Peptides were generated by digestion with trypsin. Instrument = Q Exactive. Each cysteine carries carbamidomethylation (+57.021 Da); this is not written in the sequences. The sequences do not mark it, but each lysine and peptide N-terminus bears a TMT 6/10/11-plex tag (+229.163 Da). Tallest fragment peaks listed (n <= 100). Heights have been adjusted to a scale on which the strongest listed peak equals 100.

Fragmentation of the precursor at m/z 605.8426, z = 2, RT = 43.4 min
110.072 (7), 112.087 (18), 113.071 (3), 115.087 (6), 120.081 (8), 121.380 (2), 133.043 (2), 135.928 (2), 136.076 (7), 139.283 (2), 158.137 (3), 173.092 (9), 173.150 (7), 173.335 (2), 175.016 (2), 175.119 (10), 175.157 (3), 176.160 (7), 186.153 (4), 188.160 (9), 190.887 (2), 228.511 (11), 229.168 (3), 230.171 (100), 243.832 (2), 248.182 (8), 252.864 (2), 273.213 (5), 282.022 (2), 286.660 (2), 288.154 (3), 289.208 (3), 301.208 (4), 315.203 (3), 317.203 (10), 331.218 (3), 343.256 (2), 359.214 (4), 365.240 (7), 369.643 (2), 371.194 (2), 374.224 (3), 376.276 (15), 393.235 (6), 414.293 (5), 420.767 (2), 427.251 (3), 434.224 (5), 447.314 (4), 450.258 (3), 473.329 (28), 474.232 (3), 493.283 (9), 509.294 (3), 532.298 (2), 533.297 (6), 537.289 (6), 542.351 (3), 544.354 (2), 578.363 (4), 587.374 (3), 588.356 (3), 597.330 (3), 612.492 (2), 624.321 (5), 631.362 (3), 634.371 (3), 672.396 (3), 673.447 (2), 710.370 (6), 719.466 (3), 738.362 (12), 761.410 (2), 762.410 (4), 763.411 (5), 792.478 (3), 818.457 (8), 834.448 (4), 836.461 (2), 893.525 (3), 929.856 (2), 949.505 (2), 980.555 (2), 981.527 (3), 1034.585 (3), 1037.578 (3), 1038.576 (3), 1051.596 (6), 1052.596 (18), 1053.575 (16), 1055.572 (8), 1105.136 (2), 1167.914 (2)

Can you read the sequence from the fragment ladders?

The precursor m/z of 605.8426 at charge 2+ translates to a neutral mass of 1209.671 Da.

The y series is read from the C-terminus and starts from water plus a proton (19.018):
y1 376.276: +357.258 = K(+229.16)
y2 473.329: +97.053 = P
y3 587.374: +114.045 = N
y? 818.457: +231.083 = tentatively A + C(+57.02), order unknown
Between the last y ion and the whole peptide (MH+): 392.22 = Y with the terminal +229.16

b ladder, starting at 1.007 for a proton, read from the N-terminus:
b1 393.235: +392.228 = Y with the terminal +229.16
b2 450.258: +57.023 = G
b3 537.289: +87.031 = S
b4 624.321: +87.032 = S
b5 738.362: +114.041 = N
Gap from the last b ion to MH+ - H2O: 454.31 = tentatively K(+229.16) + P, order unknown

The matching peptide is YGSSNPK; 1209.676 Da is its calculated mass.

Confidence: 0.98
Annotated peaks: 376.276 y1, 473.329 y2, 587.374 y3, 818.457 y6, 393.235 b1, 450.258 b2, 537.289 b3, 624.321 b4, 738.362 b5, 365.240 a1, 509.294 a3, 710.370 a5, 597.330 precursor-NH3²⁺, 136.076 imm Y, 230.171 whole tag